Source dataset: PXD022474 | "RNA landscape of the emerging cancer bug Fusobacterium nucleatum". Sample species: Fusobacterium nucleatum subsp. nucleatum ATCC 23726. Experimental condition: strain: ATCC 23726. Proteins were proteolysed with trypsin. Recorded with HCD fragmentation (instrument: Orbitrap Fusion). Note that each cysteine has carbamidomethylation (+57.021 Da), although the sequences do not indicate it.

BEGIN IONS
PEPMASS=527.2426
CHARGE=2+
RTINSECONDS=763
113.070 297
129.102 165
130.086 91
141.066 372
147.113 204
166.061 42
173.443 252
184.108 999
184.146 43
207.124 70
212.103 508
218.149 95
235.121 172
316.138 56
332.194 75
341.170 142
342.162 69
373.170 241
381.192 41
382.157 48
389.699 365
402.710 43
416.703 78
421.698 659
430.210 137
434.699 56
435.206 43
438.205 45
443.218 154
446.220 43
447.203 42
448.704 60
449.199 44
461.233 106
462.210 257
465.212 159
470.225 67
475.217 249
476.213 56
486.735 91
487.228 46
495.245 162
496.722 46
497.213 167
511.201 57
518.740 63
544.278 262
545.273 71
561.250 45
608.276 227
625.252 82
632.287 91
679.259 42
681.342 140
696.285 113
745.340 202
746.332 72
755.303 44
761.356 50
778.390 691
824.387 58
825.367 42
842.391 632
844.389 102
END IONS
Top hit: (+26)-NAPHM(ox)ENAK 85%; alternatively something unlisted 15%
Calculated mass: 1052.4709 Da
Share of listed intensity explained: 72%
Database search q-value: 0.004
Protein: ABC transporter, solute-binding protein (HMPREF0397_0709, D5RBX4)
Organism: Fusobacterium nucleatum
Stretches of unproven order: none
Assignments: 147.11 y1, 218.15 y2, 332.19 y3, 461.23 y4, 608.28 y5, 745.34 y6, 373.17 y6^2, 842.39 y7, 421.70 y7^2, 141.07 b1, 212.10 b2, 446.22 b4, 129.10 y1-H2O, 130.09 y1-NH3, 443.22 y4-H2O, 544.28 y5-CH4SO, 341.17 y6-CH4SO^2, 778.39 y7-CH4SO, 824.39 y7-H2O, 825.37 y7-NH3, 389.70 y7-CH4SO^2, 448.70 y8-NH3^2, 113.07 a1, 184.11 a2, 495.25 parent-CH4SO^2, 518.74 parent-NH3^2, 207.12 int(PH-CO), 235.12 int(PH), 382.16 int(PHM(ox)), 511.20 int(PHM(ox)E), 696.29 int(PHM(ox)ENA)